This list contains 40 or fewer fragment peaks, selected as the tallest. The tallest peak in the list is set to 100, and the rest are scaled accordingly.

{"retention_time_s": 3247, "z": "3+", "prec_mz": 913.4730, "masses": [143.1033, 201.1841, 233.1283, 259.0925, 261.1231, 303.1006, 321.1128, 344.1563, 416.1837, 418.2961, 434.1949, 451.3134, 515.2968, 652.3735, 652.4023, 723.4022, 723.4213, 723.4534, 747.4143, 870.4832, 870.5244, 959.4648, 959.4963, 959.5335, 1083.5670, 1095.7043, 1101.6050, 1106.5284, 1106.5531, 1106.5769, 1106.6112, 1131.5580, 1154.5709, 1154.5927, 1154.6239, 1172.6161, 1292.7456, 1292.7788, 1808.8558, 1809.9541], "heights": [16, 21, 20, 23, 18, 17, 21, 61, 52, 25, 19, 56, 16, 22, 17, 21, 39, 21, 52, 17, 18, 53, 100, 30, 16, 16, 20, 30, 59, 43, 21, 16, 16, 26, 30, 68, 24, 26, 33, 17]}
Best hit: [+304.2054]-IYAAFGSSAPYTVFPDSQPFLR, high, 90%
Modified residues: an iTRAQ 8-plex tag on the N-terminus
Theoretical neutral mass: 2737.4059 Da
Error: -3.2 ppm
Matched intensity: 36%
Bonds covered: 8 of 21
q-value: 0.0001
Observed mass: 2737.397 Da
Residues the ladder does not order: Y2-A3, F5-S8, P10-V13, P15-D16, S17-R22
Peak labels:
747.41: y6
959.50: y8
1106.55: y9
418.30: b1
652.40: b3
723.42: b4
1101.61: b8
1172.62: b9
515.30: y4-NH3
1083.57: b8-H2O
1154.62: b9-H2O

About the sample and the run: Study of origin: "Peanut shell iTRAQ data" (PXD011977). Sample origin: Arachis hypogaea. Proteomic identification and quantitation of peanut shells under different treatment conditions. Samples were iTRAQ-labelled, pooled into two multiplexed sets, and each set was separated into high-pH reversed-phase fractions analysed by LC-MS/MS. Enzymatic digestion was performed using trypsin. Instrument for these spectra: TripleTOF 5600.